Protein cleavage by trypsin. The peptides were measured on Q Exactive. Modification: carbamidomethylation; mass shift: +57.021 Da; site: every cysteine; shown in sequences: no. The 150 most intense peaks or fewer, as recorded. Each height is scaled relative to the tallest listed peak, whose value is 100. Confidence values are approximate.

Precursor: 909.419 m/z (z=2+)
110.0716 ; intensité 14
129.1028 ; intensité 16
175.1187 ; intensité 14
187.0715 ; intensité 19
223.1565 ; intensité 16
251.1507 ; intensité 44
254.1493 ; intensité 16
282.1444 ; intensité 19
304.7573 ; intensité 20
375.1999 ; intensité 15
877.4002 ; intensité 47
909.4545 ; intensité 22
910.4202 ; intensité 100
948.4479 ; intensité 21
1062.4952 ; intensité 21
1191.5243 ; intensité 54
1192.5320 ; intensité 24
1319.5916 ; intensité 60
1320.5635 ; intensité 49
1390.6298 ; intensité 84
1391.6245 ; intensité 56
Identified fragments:
175.1187  y1 +R
375.1999  y3 +AE
877.4002  y7
948.4479  y8 +A
1062.4952  y9 +N
1191.5243  y10 +E
1319.5916  y11 +Q
1390.6298  y12 +A
187.0715  b2 +EG
282.1444  b3-H2O
1192.5320  y10 iso1
1391.6245  y12 iso1
Match: EGLQAQENAMEELAER
Probability: 99%
Calculated monoisotopic mass: 1816.8261 Da
Explained intensity: 59%
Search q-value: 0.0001
Observed mass: 1816.823 Da